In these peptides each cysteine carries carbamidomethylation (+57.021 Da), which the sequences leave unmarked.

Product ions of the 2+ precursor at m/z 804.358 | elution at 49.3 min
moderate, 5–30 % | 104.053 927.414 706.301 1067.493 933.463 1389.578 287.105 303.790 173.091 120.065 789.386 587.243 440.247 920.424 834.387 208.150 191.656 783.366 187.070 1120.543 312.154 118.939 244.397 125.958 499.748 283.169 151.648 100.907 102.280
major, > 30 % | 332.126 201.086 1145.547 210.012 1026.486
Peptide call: AEMMPDVKPDMSGVT (confidence 0.99)
Modifications: none
Bonds covered: 7 of 14
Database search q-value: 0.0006
Observed mass: 1606.701 Da
Cleavage: one end was not made by the enzyme
Order taken from the database: A1-E2, P5-D6, V7-K8, P9-G13
Peaks accounted for:
104.053 Imm-M
120.065 y1
173.091 a2
201.086 b2
312.154 int. PDV
332.126 b3
440.247 int. PDVK
587.243 int. PDMSGV
706.301 y7
933.463 y9
1145.547 y11
1389.578 b13

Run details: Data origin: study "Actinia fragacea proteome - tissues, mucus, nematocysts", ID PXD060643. This one is from Actinia fragacea. Sample conditions: extract: SDT buffer protein extract, trypsin digest. Enzyme: trypsin. The peptide ions were fragmented by HCD; the mass spectrometer was Q Exactive HF.